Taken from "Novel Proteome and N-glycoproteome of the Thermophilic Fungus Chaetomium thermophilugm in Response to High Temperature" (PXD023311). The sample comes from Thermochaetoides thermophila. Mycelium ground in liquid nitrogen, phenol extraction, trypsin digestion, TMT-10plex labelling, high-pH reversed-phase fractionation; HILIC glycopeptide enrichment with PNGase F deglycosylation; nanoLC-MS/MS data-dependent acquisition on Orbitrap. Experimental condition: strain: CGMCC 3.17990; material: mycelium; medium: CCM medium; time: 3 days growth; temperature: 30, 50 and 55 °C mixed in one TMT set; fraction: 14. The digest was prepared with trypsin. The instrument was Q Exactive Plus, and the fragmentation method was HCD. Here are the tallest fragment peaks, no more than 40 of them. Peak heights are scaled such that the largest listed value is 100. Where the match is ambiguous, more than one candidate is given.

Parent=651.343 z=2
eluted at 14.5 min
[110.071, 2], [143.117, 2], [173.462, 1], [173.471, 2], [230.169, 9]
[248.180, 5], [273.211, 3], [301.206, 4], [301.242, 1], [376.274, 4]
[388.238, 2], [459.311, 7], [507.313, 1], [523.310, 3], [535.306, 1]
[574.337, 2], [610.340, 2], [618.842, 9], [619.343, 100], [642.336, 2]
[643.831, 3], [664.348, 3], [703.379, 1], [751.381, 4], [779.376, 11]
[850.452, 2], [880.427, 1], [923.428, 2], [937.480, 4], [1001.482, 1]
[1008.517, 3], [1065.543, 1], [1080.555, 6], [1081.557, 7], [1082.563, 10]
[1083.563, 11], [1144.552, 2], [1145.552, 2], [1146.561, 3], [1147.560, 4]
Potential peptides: {"(+229.16)-ASFEDM(+15.99)K(+229.16)": 0.90}
Chemical formula: C51[13C]8H94N10[15N]2O18S
Monoisotopic mass: 1300.6739 Da
Species: Chaetomium thermophilum
Precursor neutral mass: 1300.671 Da
Residues the ladder does not order: none
Assigned peaks:
cleaved tag 230.169
a1+ 273.211
b1+ 301.206
y1+ 376.274
b2+ 388.238
y2-CH4SO+ 459.311
a3+ 507.313
y2+ 523.310
b3+ 535.306
y3-CH4SO+ 574.337
precursor-CH4SO++ 619.343
precursor-H2O++ 642.336
b4+ 664.348
y4-CH4SO+ 703.379
a5+ 751.381
b5+ 779.376
y5-CH4SO+ 850.452
y6-CH4SO+ 937.480
y6+ 1001.482